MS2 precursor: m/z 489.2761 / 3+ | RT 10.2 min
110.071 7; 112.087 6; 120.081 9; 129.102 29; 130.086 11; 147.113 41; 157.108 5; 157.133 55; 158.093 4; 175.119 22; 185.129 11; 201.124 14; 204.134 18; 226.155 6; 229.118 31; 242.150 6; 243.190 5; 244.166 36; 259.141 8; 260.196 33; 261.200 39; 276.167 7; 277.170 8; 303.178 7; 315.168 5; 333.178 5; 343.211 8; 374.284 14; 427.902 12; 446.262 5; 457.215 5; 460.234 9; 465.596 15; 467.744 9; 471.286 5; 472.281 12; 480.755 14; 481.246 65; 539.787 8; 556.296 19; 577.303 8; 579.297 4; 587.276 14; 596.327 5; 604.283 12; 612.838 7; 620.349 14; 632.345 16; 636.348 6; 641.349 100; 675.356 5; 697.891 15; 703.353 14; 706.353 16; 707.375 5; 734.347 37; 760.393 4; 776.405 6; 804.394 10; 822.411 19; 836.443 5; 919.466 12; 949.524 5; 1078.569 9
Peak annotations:
110.071 Imm-H
112.087 Imm-R-NH3
129.102 y1-H2O+
130.086 y1-NH3+
147.113 y1+
157.133 a2+
185.129 b2+
204.134 y2+
242.150 b3+
315.168 y3-H2O+
333.178 y3+
427.902 y11+++
446.262 y4+
465.596 y12+++
556.296 y9++
612.838 y10++
632.345 y11-H2O++
641.349 y11++
697.891 y12++
Call: ALGLHRDKELEGK
Estimated probability: 99%
Precursor error: +1.1 ppm
Share of listed intensity explained: 39%
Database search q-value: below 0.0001
From protein: PDZ domain-containing protein (Amuc_2107, B2UPN8)
Precursor neutral mass: 1464.806 Da

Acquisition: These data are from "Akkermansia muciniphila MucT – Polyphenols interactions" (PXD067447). Sample origin: Akkermansia muciniphila ATCC BAA-835. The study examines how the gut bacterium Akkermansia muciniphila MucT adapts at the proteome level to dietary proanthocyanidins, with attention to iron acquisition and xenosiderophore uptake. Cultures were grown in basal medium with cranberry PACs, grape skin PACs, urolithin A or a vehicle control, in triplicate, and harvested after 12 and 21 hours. Recorded for this sample: strain: MucT (ATCC BAA-835); material: cells; medium: basal medium; treatment: vehicle control; time: 12 h. enzyme=trypsin. The instrument in this experiment was Orbitrap Exploris 480; ions were fragmented by HCD.